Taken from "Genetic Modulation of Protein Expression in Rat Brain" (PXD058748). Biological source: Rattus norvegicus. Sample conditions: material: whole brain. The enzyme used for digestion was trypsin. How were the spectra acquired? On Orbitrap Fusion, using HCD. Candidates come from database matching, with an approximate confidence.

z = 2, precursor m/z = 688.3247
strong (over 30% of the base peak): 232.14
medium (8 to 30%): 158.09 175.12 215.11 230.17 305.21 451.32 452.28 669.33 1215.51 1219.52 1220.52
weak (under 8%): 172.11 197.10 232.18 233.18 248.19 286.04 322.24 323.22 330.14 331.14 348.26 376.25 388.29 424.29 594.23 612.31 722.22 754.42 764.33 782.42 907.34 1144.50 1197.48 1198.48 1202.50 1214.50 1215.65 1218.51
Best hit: (tmtpro)-FC(cam)GIC(cam)SDGR
Assignment confidence: almost certain, 99%
Other candidates: none close
Precursor mass error: +0.3 ppm | Intensity explained: 56% | Bond coverage: 6 of 8 | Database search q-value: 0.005 | Source protein: CCN family member 3 (Ccn3, Q9QZQ5) | Location: 285-293 | Organism: Rattus norvegicus | Observed mass: 1374.635 Da | Stretches of unproven order: C5-D7
Ion assignments:
m/z 175.12: y1 +R
m/z 232.14: y2 +G
m/z 594.23: y5 +C(cam)SD
m/z 764.33: y7 +GI
m/z 452.28: b1 +(tmtpro)-F
m/z 612.31: b2 +C(cam)
m/z 669.33: b3 +G
m/z 782.42: b4 +I
m/z 1144.50: b7 +C(cam)SD
m/z 158.09: y1-17
m/z 215.11: y2-17
m/z 330.14: y3-17
m/z 907.34: y8-17
m/z 424.29: a1
m/z 754.42: a4
m/z 331.14: int C(cam)GI
m/z 305.21: cleaved tag